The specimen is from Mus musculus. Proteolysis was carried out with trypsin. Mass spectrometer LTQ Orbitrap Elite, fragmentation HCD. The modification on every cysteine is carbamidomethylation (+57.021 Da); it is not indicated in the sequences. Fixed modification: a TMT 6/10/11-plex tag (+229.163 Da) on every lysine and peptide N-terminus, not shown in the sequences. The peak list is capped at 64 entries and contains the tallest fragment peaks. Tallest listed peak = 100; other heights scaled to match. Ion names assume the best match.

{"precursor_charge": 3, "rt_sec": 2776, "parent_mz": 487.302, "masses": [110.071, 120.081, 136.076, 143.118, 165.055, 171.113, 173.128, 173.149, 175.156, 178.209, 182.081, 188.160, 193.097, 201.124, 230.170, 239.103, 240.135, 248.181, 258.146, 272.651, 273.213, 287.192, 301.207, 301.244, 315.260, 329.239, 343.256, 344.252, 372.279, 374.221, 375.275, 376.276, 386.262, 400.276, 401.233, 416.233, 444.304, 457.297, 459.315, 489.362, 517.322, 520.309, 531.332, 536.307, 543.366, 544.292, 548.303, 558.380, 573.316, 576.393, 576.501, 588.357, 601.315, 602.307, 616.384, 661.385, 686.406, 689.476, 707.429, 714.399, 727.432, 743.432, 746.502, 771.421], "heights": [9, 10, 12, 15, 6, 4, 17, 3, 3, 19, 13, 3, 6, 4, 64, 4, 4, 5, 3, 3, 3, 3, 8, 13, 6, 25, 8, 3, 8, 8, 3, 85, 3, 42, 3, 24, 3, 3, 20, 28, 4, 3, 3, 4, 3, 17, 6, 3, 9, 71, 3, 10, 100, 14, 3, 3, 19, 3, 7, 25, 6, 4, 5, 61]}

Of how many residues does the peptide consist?
Its length is 11 residues.

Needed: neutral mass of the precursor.
Applying (m/z − 1.00728) × 3 yields 1458.884 Da.

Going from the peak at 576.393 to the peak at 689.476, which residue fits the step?
Peak-to-peak difference 113.083; matches leucine or isoleucine (L/I), residue mass 113.084.

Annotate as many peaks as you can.
376.276 (y1 +K); 489.362 (y2 +I); 576.393 (y3 +S); 689.476 (y4 +I); 746.502 (y5 +G); 301.207 (b1 +A); 416.233 (b2 +D); 544.292 (b4 +AG); 601.315 (b5 +G); 714.399 (b6 +L); 771.421 (b7 +G); 558.380 (y3-H2O); 273.213 (a1); 573.316 (a5); 686.406 (a6); 143.118 (GL-CO internal); 171.113 (GL internal); 173.128 (IS-CO internal); 201.124 (IS internal); 240.135 (GIS-H2O internal); 258.146 (GIS internal); 230.170 (tag ion)

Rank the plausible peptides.
1. ADAGGLGISIK (0.99)

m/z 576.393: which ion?
m/z 576.393 is labelled y3, which refers to the last 3 residues (SIK), charge 1+.

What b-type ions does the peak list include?
b1, b2, b4, b5, b6 and b7.

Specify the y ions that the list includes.
y1, y2, y3, y4 and y5.